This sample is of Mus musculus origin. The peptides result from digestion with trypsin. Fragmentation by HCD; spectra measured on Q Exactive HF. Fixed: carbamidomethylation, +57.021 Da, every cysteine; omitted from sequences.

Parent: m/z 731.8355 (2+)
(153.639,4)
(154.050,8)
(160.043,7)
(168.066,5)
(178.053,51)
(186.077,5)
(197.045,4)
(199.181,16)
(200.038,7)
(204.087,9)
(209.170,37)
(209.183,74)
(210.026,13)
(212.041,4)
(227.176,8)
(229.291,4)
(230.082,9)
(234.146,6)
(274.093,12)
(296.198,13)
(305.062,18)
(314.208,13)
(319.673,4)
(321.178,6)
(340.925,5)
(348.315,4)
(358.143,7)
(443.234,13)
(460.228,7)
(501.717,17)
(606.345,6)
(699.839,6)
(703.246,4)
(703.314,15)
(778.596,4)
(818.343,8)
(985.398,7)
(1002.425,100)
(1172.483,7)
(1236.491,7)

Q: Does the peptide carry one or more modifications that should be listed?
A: Yes, oxidation on M4.

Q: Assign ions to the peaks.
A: 460.228 = y(4), 703.314 = y(6), 818.343 = y(7), 1002.425 = y(9), 501.717 = y(9)^2+, 1236.491 = y(11), 227.176 = b(2), 314.208 = b(3), 985.398 = y(9)-NH3, 296.198 = b(3)-H2O, 443.234 = b(4)-H2O, 199.181 = a(2), 699.839 = p-CH4SO^2+

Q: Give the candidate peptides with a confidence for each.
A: LLSM[+15.9949]PSDQDNNGR, almost certain, 99%

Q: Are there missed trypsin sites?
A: No, none.

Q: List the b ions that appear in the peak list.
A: b2 and b3.

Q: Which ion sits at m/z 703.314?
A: You are looking at y(6) at m/z 703.314, which corresponds to the last 6 residues (QDNNGR), charge 1+.

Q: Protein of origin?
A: Spp1 protein (Spp1, Q66JX3), residues 196 to 208.